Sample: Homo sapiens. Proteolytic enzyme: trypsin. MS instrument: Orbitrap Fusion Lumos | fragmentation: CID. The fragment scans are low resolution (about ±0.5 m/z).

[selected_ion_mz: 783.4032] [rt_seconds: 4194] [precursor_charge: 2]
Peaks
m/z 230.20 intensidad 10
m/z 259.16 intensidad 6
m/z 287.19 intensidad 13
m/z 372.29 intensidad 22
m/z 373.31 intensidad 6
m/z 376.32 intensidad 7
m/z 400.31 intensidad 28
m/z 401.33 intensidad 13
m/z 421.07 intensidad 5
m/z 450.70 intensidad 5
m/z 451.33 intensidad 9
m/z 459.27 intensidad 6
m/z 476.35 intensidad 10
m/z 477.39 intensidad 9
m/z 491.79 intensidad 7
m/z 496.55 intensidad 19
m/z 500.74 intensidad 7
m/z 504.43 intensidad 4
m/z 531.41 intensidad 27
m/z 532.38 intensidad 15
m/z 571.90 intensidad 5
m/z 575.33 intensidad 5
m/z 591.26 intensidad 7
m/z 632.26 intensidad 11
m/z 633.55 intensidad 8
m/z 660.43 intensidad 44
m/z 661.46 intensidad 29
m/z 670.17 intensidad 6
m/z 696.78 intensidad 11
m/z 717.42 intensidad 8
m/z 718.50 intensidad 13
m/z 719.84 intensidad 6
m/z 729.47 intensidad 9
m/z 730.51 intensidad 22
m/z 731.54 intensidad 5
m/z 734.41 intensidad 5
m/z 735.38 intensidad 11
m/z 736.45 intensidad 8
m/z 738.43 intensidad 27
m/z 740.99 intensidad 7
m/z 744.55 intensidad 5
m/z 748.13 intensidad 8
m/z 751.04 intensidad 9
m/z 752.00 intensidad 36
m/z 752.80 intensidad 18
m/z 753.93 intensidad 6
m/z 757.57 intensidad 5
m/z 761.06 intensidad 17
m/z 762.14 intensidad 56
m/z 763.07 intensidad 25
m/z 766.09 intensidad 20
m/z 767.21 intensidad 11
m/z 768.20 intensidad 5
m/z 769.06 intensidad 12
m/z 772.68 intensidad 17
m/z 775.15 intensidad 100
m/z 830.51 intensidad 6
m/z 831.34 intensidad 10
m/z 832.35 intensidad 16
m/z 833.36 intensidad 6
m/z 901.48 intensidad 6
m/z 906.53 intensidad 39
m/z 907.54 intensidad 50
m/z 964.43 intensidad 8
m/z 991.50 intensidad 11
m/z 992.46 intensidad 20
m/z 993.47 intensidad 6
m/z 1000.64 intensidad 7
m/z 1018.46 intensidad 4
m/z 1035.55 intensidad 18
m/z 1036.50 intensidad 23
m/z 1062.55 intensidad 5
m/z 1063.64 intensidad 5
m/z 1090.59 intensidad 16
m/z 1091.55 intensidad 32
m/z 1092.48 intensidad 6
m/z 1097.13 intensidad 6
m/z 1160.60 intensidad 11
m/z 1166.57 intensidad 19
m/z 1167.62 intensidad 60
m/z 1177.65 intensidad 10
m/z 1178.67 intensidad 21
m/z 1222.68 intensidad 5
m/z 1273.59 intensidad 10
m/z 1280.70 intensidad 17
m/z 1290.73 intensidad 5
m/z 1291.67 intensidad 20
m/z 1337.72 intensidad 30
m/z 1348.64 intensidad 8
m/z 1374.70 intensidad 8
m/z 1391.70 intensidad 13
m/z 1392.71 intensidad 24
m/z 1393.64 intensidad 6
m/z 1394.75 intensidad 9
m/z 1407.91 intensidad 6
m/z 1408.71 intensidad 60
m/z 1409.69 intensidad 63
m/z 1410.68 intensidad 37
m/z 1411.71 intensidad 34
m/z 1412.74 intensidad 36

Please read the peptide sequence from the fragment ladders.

A neutral mass of 1564.792 Da follows from the precursor at m/z 783.4032 with charge 2+.

For the y series, read from the C-terminus and start from water plus a proton (19.018):
y(n) 476.35: +457.33 = a gap that this step does not resolve
y(n) 575.33: +98.98 = V
y(n) 735.38: +160.05 = C(+57.02)
y(n) 906.53: +171.15 = maybe G + N; order not shown
y(n) 1035.55: +129.02 = E
y(n) 1166.57: +131.02 = M
Step from the final y ion to the whole peptide (MH+): 399.23 = maybe A + V, or G + L/I, after taking off the terminal +229.16; order not shown

The b series goes from the N-terminus, and its starting value is a proton (1.007):
b1 287.19: +286.18 = G with the terminal +229.16
b2 400.31: +113.12 = L/I
b3 531.41: +131.10 = M
b4 660.43: +129.02 = E
b5 717.42: +56.99 = G
b6 831.34: +113.92 = N
b7 991.50: +160.16 = C(+57.02)
b8 1090.59: +99.09 = V
b9 1177.65: +87.06 = S
b10 1290.73: +113.08 = L/I
b11 1391.70: +100.97 = T
Step from the final b ion to the whole peptide (MH+ - H2O): 156.09 = R

The matching sequence is [TMT6plex]-GIMEGNC[Carbamidomethyl]VSLTR, which has a calculated mass of 1564.790 Da. The ladders do not distinguish L from I.

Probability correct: 99%
Annotated peaks: 287.19 b1 | 372.29 a2 or y3-NH3 | 400.31 b2 | 459.27 y4-NH3 | 476.35 y4 | 531.41 b3 | 575.33 y5 | 660.43 b4 | 717.42 b5 | 718.50 y6-NH3 | 735.38 y6 | 831.34 b6 | 906.53 y8 | 991.50 b7 | 1018.46 y9-NH3 | 1035.55 y9 | 1062.55 a8 | 1090.59 b8 | 1160.60 b9-NH3 | 1166.57 y10 | 1177.65 b9 | 1273.59 b10-NH3 | 1290.73 b10 | 1374.70 b11-NH3 | 1391.70 b11